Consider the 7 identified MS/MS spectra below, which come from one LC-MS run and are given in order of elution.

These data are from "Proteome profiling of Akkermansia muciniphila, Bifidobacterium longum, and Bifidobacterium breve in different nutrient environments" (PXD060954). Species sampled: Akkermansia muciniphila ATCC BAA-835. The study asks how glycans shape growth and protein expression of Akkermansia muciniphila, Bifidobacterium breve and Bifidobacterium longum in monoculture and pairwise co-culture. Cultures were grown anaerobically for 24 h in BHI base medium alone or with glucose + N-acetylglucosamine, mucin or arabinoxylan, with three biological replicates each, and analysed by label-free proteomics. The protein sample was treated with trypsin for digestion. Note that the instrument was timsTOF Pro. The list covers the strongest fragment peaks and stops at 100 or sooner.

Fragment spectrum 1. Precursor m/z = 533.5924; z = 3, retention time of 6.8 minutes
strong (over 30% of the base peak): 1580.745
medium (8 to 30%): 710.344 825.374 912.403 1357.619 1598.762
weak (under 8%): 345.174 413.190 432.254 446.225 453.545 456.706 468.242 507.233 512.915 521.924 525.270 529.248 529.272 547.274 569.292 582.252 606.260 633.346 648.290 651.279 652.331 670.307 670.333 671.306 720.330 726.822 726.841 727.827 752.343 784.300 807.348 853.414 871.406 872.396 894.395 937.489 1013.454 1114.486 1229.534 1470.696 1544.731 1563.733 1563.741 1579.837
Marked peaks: 432.254 y(3), 547.274 y(4), 710.344 y(5), 825.374 y(6), 413.190 y(6)^2, 912.403 y(7), 456.706 y(7)^2, 1013.454 y(8), 507.233 y(8)^2, 1114.486 y(9), 1229.534 y(10), 1357.619 y(11), 1470.696 y(12), 726.841 b(12)^2, 529.272 y(4)-H2O, 807.348 y(6)-H2O, 894.395 y(7)-H2O, 606.260 y(10)-H2O^2, 670.307 y(11)-H2O^2, 468.242 b(4)-NH3, 569.292 b(5)-NH3, 670.333 b(6)-NH3, 871.406 b(8)-H2O, 872.396 b(8)-NH3, 1598.762 precursor, 345.174 internal KDT, 446.225 internal KDTT
Candidate sequences:
1. QIKDTTSDYDREK (0.99)
Bond coverage: 11 of 12 | From protein: Chaperonin GroEL (groEL, B2UKV8) | Protein positions: 351-363 | Protein's organism: Akkermansia muciniphila

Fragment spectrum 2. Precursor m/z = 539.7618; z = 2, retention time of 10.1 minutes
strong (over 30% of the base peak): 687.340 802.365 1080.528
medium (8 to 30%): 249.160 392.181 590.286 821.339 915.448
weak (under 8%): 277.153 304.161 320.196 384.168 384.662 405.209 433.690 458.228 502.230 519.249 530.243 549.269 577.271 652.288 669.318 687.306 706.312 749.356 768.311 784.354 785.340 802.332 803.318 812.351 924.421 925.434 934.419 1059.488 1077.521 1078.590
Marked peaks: 304.161 y(2), 405.209 y(3), 519.249 y(4), 590.286 y(5), 687.340 y(6), 802.365 y(7), 915.448 y(8), 458.228 y(8)^2, 277.153 b(2), 392.181 b(3), 784.354 y(7)-H2O, 785.340 y(7)-NH3, 249.160 a(2)
Candidate sequences:
1. YLDPANTER (0.99)
Bond coverage: 7 of 8 | From protein: Leucine--tRNA ligase (leuS, B2UM29) | Protein positions: 535-543 | Protein's organism: Akkermansia muciniphila

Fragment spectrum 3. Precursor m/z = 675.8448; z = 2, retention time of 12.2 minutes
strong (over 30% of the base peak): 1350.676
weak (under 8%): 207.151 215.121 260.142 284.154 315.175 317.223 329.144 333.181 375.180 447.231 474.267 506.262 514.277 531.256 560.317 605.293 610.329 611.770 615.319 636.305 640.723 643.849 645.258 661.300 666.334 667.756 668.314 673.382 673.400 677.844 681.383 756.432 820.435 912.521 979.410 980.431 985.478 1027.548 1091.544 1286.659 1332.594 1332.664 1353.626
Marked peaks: 447.231 y(4), 560.317 y(5), 673.400 y(6), 820.435 y(7), 1091.544 y(10), 610.329 y(11)^2, 260.142 b(2), 531.256 b(5), 315.175 y(3)-H2O, 756.432 y(7)-CH4SO, 912.521 y(9)-CH4SO, 1027.548 y(10)-CH4SO, 643.849 precursor-CH4SO^2
Candidate sequences:
1. MKDGVM[+15.9949]IINTGR (0.90)
Bond coverage: 6 of 11 | From protein: 2,3-bisphosphoglycerate-dependent phosphoglycerate mutase (gpmA, B2UQ72) | Protein positions: 491-502 | Protein's organism: Akkermansia muciniphila

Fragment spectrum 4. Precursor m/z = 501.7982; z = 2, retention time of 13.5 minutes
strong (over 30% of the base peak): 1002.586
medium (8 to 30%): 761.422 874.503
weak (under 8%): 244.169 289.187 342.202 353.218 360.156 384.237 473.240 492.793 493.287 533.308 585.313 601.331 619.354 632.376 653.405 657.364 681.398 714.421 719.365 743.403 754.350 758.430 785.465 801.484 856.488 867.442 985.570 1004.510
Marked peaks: 289.187 y(3), 533.308 y(5), 632.376 y(6), 761.422 y(7), 874.503 y(8), 601.331 b(5), 714.421 b(6), 785.465 b(7), 856.488 b(8), 743.403 y(7)-H2O, 353.218 b(3)-H2O, 492.793 precursor-H2O^2, 493.287 precursor-NH3^2, 342.202 internal LEV, 360.156 internal EVM, 473.240 internal LEVM
Candidate sequences:
1. KLEVMIAAK (0.90)
Bond coverage: 8 of 8 | From protein: Uncharacterized protein (Amuc_1473, B2UL22) | Protein positions: 211-219 | Protein's organism: Akkermansia muciniphila

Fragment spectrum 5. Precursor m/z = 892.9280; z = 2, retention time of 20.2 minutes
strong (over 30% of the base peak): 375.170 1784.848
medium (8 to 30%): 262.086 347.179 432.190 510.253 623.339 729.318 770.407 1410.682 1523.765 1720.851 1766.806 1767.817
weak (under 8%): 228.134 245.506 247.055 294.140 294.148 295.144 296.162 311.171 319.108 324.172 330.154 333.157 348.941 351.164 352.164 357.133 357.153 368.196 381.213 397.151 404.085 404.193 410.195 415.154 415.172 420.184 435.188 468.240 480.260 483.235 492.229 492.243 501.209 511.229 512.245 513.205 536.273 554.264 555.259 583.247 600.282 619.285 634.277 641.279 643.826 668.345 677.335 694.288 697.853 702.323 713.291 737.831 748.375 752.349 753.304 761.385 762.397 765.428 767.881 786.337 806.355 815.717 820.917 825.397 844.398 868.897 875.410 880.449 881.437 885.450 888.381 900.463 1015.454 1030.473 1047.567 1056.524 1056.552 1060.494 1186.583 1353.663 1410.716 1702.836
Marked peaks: 381.213 y(3), 510.253 y(4), 623.339 y(5), 770.407 y(6), 1056.524 y(9), 1353.663 y(12), 677.335 y(12)^2, 1410.682 y(13), 1523.765 y(14), 762.397 y(14)^2, 262.086 b(2), 375.170 b(3), 432.190 b(4), 600.282 b(6), 729.318 b(7), 786.337 b(8), 1015.454 b(10), 492.243 y(4)-H2O, 880.449 y(7)-H2O, 881.437 y(7)-NH3, 668.345 y(12)-H2O^2, 311.171 b(3)-CH4SO, 357.153 b(3)-H2O, 415.172 b(4)-NH3, 511.229 b(5)-H2O, 583.247 b(6)-NH3, 347.179 a(3), 404.193 a(4), 1784.848 precursor, 228.134 internal NI
Candidate sequences:
1. M[+15.9949]NIGPAEGTQFIESFK (0.99)
Bond coverage: 10 of 15 | From protein: Triosephosphate isomerase (tpiA, B2UP29) | Protein positions: 13-28 | Protein's organism: Akkermansia muciniphila

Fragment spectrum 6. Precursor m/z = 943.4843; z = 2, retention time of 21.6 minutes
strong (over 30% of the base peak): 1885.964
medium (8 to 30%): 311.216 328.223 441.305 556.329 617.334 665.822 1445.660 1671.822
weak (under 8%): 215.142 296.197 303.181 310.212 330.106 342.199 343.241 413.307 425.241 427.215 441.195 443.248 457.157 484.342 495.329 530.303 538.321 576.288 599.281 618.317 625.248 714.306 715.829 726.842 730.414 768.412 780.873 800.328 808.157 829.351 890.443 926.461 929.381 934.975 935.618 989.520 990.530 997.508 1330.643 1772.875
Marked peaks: 303.181 y(2), 530.303 y(4), 617.334 y(5), 730.414 y(6), 890.443 y(7), 989.520 y(8), 1330.643 y(11), 665.822 y(11)^2, 1445.660 y(12), 1671.822 y(14), 1772.875 y(15), 215.142 b(2), 328.223 b(3), 441.305 b(4), 556.329 b(5), 768.412 b(7), 310.212 b(3)-H2O, 538.321 b(5)-H2O, 934.975 precursor-NH3^2, 1885.964 precursor, 342.199 internal LID, 441.195 internal IDPD, 443.248 internal TLID, 457.157 internal DPDE, 714.306 internal PDEVC[+57.0215]L
Candidate sequences:
1. LTLIDPDEVC[+57.0215]LSNLQR (0.99)
Bond coverage: 12 of 15 | From protein: UBA/THIF-type NAD/FAD binding protein (Amuc_0522, B2UNZ0) | Protein positions: 57-72 | Protein's organism: Akkermansia muciniphila

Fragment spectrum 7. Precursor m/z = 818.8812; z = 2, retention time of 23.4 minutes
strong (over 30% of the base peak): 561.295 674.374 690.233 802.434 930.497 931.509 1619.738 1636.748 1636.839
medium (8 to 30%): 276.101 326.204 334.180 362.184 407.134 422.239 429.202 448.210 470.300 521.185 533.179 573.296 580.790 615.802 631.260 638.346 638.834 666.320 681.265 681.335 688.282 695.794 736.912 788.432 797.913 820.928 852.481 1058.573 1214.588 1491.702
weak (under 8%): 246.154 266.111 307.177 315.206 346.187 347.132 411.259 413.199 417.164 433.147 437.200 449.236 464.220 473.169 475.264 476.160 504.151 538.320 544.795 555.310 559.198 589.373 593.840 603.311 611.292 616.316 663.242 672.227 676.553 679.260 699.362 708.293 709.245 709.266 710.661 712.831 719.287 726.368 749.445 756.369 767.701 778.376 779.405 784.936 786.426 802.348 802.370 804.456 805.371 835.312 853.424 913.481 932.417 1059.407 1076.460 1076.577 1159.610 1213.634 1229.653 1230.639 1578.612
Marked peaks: 246.154 y(2), 448.210 y(4), 561.295 y(5), 674.374 y(6), 802.434 y(7), 930.497 y(8), 1230.639 y(10), 615.802 y(10)^2, 681.335 y(11)^2, 276.101 b(3), 407.134 b(4), 521.185 b(5), 835.312 b(7), 1076.460 b(9), 913.481 y(8)-NH3, 504.151 b(5)-NH3, 690.233 b(6)-NH3, 1636.748 precursor
Candidate sequences:
1. SGMMNWQQLLSDAR (0.99)
Bond coverage: 9 of 13